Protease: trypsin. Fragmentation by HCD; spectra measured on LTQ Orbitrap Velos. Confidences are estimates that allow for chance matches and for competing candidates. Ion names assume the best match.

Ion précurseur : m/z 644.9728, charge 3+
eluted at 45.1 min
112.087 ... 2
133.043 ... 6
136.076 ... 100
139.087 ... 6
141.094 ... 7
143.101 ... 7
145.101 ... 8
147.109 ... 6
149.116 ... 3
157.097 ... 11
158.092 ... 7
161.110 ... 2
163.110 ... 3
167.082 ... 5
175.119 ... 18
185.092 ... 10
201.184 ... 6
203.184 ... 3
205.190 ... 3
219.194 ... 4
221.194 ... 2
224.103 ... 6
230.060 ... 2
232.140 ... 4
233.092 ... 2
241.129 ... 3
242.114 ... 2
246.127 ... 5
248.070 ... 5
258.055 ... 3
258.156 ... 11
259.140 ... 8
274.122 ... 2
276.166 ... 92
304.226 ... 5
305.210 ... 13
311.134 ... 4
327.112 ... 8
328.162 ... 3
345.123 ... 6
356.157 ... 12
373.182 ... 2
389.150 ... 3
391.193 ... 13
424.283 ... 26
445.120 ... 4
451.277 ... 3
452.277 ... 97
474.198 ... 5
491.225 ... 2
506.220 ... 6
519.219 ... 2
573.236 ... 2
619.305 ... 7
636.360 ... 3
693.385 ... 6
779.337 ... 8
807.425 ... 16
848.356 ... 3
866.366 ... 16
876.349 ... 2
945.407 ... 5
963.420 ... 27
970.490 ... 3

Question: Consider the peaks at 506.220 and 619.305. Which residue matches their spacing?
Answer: The separation is 113.085, consistent with leucine or isoleucine (L/I) at residue mass 113.084.

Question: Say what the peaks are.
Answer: 136.076 Y immonium, 452.277 b1, 276.166 y2, 963.420 y8, 424.283 a1, 175.119 y1, 866.366 y7, 807.425 b5, 391.193 y3, 305.210 whole tag, 356.157 int PSGN, 157.097 int PS-CO, 258.156 y2-H2O, 185.092 int PS, 259.140 y2-NH3, 779.337 y6, 327.112 int PSC[Carbamidomethyl]-H2O, 158.092 y1-NH3, 619.305 y5, 133.043 C(cam) immonium, 506.220 y4, 224.103 int PSG-H2O, 693.385 b4, 345.123 int PSC[Carbamidomethyl], 945.407 y8-H2O, 248.070 int SC[Carbamidomethyl], 246.127 int C[Carbamidomethyl]L-CO, 167.082 int PS-H2O, 848.356 y7-H2O, 970.490 b6, 389.150 int C[Carbamidomethyl]LD, 636.360 b3, 573.236 int PSC[Carbamidomethyl]LD, 242.114 int PSG, 519.219 int PSGNY, 274.122 int C[Carbamidomethyl]L, 112.087 R-NH3 immonium, 230.060 int SC[Carbamidomethyl]-H2O, 373.182 y3-H2O

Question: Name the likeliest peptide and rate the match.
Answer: [iTRAQ8plex]-FPSGNYPSC[Carbamidomethyl]LDDTR [0.99]